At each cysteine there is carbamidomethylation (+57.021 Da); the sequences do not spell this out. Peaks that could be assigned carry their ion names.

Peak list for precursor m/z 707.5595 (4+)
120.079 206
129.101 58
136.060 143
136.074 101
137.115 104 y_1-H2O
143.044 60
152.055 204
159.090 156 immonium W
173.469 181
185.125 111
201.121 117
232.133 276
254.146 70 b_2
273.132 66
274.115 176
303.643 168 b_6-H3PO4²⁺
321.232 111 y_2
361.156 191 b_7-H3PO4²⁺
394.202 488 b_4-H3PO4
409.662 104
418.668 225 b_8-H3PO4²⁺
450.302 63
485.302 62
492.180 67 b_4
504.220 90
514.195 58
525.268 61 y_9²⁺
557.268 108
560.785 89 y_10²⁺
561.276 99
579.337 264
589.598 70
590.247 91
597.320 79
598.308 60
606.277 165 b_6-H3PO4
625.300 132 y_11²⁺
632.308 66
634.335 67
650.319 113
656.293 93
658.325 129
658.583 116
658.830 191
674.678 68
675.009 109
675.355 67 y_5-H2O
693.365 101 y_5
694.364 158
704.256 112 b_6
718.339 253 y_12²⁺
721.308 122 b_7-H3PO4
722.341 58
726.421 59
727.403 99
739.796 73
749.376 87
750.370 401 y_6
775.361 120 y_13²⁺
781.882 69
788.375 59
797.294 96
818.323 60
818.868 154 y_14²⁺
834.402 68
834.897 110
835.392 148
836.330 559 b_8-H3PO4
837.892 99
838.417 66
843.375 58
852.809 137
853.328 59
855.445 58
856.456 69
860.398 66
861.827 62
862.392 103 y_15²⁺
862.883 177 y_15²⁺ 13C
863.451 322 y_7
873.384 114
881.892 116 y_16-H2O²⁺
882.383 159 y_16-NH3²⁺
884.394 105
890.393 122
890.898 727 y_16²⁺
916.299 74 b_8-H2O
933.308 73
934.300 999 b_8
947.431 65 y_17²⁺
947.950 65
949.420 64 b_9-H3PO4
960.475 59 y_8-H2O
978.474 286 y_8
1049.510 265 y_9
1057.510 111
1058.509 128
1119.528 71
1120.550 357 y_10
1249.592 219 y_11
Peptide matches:
#1 R(+10)SAS(ph)PDDDLGSSNWEAADLGNEER(+10)K(+8) (prob. 90%)
#2 R(+10)S(ph)ASPDDDLGSSNWEAADLGNEER(+10)K(+8) (prob. 10%)
Localization is not certain.
Mass error: +0.0 ppm; Cleavages seen: 17 of 24; From protein: Small acidic protein (SMAP, O00193); Location: 14-38; Organism: Homo sapiens; Precursor neutral mass: 2826.209 Da; Order not shown by the fragments: R1-S2, A3-S4, P5-D6, N21-E23, R24-K25

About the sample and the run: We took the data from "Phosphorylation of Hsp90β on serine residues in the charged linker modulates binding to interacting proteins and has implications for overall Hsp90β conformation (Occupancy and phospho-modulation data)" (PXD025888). Sample species: Homo sapiens. The mass spectrometer used for acquisition was Orbitrap Fusion.